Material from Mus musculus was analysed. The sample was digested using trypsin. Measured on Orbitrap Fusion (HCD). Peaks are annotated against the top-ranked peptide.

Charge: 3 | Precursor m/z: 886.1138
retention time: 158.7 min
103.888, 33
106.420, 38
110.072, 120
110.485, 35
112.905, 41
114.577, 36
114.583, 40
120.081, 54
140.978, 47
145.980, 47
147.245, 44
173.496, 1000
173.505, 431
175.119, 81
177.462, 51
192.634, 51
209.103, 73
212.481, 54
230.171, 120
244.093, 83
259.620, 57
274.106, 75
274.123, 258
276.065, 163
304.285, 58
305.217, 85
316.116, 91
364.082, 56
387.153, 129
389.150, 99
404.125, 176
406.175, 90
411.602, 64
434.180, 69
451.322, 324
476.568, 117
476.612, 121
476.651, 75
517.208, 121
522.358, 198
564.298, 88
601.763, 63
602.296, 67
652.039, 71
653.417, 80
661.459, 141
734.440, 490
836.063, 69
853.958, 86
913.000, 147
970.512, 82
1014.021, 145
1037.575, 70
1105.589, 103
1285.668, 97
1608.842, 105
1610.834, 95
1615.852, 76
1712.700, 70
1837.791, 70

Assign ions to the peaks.
y(1)	451.32
y(2)	522.36
y(4)	734.44
y(7)	1105.59
y(14)^2	913.00
y(15)^2	970.51
y(16)^2	1014.02
b(2)	274.12
b(3)	389.15
b(4)	517.21
internal-SDA	274.11
internal-C(cam)DQ	404.13
immonium H	110.07
whole tag	305.22

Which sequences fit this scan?
IC(cam)DQISDAVLDAHLQQDPDAK(tmtpro)
Estimated confidence: very high, 99%
Close rivals: nothing close